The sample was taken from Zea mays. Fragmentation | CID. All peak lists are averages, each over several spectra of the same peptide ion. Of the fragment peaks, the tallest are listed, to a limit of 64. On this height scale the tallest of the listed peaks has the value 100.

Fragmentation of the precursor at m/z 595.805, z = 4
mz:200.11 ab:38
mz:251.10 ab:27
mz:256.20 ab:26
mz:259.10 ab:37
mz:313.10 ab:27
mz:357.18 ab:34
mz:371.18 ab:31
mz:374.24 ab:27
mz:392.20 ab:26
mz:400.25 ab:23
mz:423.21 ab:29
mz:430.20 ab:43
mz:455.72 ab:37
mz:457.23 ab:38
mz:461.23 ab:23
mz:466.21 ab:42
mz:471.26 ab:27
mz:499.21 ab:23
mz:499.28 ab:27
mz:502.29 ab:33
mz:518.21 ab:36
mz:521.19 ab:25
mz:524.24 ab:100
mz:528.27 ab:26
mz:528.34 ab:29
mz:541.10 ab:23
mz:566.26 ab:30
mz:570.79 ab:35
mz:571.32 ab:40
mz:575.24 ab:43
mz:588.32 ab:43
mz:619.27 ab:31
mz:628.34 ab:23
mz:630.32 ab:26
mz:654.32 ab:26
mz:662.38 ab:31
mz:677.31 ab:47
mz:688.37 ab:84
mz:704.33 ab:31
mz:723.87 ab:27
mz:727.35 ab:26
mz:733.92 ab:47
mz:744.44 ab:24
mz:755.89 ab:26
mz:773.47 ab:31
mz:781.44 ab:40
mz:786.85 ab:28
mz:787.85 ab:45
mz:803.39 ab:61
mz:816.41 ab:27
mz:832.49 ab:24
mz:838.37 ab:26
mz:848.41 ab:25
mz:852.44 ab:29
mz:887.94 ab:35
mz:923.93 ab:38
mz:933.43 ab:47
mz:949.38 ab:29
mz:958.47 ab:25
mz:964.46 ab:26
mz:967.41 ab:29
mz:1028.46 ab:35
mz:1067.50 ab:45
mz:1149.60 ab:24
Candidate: VALDVAEAQHLMEGLDWQGAVK
Certainty: about even, 60%
Close rivals: none of these, about even, 40%
Explained peaks:
  374.24 y4
  502.29 y5
  688.37 y6
  803.39 y7
  704.33 b13 2+
  933.43 y17-NH3 2+
  838.37 b16-NH3 2+
  256.20 a3